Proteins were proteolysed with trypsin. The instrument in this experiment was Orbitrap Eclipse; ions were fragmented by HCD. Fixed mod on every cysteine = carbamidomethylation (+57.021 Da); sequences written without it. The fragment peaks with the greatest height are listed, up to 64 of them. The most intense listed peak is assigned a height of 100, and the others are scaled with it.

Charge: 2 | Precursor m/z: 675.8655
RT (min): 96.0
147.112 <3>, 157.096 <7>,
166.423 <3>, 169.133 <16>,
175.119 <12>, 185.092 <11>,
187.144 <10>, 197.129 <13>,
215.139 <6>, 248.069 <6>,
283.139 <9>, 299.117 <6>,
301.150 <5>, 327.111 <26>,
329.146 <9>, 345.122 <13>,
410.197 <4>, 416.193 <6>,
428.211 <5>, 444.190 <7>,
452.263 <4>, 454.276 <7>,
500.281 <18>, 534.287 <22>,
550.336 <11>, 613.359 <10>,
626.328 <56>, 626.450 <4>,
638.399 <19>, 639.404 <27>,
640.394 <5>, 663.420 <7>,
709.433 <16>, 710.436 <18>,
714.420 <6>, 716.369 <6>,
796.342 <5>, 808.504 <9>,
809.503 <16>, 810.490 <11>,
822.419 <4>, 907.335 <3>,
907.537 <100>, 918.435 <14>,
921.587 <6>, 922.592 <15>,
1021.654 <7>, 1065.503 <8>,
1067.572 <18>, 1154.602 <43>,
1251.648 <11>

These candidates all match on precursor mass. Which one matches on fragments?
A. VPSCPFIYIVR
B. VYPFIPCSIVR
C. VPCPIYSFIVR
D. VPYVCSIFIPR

Candidate A: VPSCPFIYIVR.

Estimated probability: 0.99
Explained peaks:
175.119 y1
550.336 y4
663.420 y5
810.490 y6
907.537 y7
454.276 y7^2
1067.572 y8
534.287 y8^2
1154.602 y9
1251.648 y10
626.328 y10^2
197.129 b2
444.190 b4
169.133 a2
416.193 a4
157.096 int(PS-CO)
185.092 int(PS)
248.069 int(SC)
327.111 int(PSC-H2O)
345.122 int(PSC)